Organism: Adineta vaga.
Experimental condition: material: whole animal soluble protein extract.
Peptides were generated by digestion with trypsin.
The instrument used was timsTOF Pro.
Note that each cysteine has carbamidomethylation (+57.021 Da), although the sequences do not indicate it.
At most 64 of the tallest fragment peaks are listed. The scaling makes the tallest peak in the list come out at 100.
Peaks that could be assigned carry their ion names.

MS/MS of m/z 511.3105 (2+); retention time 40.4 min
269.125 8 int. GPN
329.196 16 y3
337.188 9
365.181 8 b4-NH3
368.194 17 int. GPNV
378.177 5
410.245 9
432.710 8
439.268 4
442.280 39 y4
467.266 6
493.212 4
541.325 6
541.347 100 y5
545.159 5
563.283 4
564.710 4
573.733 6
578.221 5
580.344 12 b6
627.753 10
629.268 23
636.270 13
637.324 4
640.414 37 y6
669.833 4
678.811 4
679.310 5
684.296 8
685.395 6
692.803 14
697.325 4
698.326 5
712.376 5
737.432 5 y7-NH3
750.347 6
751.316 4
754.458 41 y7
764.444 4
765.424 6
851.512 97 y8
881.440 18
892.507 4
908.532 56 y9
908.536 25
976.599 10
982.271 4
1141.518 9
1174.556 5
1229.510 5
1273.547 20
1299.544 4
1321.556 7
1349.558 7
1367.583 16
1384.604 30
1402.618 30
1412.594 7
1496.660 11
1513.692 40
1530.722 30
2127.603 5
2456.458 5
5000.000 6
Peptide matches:
- IGPNVVIGPR (very high)
PTMs: none | Chemical formula: C46H80N14O12 | Calculated monoisotopic mass: 1020.6080 Da | Share of listed intensity explained: 47% | Measured neutral mass: 1020.606 Da